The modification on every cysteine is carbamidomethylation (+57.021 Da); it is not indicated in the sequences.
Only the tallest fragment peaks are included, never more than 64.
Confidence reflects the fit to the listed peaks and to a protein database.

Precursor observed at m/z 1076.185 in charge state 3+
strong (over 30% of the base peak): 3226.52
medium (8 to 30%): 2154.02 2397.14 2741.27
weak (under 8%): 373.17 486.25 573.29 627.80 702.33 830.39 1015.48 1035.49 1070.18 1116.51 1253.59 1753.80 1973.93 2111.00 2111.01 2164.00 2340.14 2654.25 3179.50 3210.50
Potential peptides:
1. GSDLLSEQGQTPLFDAKGEPTEYTQNCIK, 90%
Elemental formula: C138H216N36O51S
Calculated mass: 3225.5136 Da
Intensity explained: 88%
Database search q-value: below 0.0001
Protein match: SapC surface layer protein (CCNA_00215, A0A0H3C4Q7)
Position in protein: 127-155
Organism: Caulobacter vibrioides
Neutral mass: 3225.533 Da
Assignments:
mz,ion
1253.59,y10
1753.80,y15
2111.01,y18
2340.14,y20
2397.14,y21
2654.25,y23
2741.27,y24
373.17,b4
486.25,b5
573.29,b6
702.33,b7
830.39,b8
1015.48,b10
1116.51,b11
1973.93,b19
2154.02,b21-H2O
1070.18,p-H2O³⁺
3226.52,p

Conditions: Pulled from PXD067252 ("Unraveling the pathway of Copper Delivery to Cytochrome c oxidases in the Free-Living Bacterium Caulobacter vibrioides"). Organism(s): Caulobacter vibrioides NA1000. Sample details: strain: NA1000; material: whole cells. Proteins were digested with trypsin. Spectra were acquired on timsTOF Pro.